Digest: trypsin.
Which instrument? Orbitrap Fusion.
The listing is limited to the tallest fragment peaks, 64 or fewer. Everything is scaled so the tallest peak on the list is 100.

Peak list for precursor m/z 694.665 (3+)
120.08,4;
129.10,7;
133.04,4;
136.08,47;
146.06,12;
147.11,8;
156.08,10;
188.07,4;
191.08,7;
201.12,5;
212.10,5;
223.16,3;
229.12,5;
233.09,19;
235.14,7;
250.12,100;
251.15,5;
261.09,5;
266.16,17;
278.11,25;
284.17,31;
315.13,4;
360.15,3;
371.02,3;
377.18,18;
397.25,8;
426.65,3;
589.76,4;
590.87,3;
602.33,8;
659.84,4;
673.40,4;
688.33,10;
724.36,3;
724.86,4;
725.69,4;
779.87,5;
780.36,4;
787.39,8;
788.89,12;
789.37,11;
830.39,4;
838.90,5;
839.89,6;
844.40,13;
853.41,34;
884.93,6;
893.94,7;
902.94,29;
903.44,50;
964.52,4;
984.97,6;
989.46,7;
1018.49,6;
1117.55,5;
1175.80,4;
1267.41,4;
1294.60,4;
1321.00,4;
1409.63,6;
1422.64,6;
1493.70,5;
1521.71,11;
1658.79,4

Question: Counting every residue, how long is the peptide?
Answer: Number of residues: 16.

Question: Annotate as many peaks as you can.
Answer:
120.08	Imm-F
129.10	y1-H2O
133.04	Imm-C(cam)
136.08	Imm-Y
147.11	y1
201.12	internal-VE-CO
223.16	internal-LH-CO
229.12	internal-VE
250.12	a2
251.15	internal-LH
261.09	b2-NH3
266.16	y2-H2O
278.11	b2
284.17	y2
360.15	b3-NH3
377.18	b3
397.25	y3
602.33	y9(2+)
659.84	y10(2+)
688.33	y5
724.36	y11(2+)
779.87	y12-H2O(2+)
787.39	y6
788.89	y12(2+)
844.40	y13-H2O(2+)
853.41	y13(2+)
893.94	y14-H2O(2+)
902.94	y14(2+)
903.44	y14(2+)+i

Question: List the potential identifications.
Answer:
1. NYVEEEDRFLVC(cam)MLHK (prob. 0.99)

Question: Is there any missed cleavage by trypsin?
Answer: After R8; 1 in total.

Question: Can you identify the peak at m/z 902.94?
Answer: m/z 902.94: y14(2+), the last 14 residues (VEEEDRFLVCMLHK), charge 2+.

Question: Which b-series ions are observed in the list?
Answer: b2 and b3.

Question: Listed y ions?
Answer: y1, y2, y3, y5, y6, y9, y10, y11, y12, y13 and y14.